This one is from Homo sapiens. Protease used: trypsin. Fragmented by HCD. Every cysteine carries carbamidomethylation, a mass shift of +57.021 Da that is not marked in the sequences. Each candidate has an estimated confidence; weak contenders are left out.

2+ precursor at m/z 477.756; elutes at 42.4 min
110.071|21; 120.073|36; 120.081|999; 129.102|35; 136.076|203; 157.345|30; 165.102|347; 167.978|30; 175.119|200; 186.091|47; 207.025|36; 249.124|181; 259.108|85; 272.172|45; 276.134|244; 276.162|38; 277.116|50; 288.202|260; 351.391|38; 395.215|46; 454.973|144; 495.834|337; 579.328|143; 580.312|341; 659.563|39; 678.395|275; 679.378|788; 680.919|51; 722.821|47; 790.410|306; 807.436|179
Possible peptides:
#1 FQVYQ(deam)LR (99%)
Elemental formula: C45H67N11O12 | Calculated monoisotopic mass: 953.4971 Da | Cleavages seen: 5 of 6 | Protein: DNA-directed RNA polymerase I subunit RPA1 (POLR1A, O95602) | Measured neutral mass: 953.497 Da | Order taken from the database: Y4-Q5
Peak annotations: 120.08 = F immonium | 136.08 = Y immonium | 175.12 = y1+ | 259.11 = b2-NH3+ | 276.13 = b2+ | 288.20 = y2+ | 580.31 = y4+ | 679.38 = y5+ | 790.41 = y6-NH3+ | 807.44 = y6+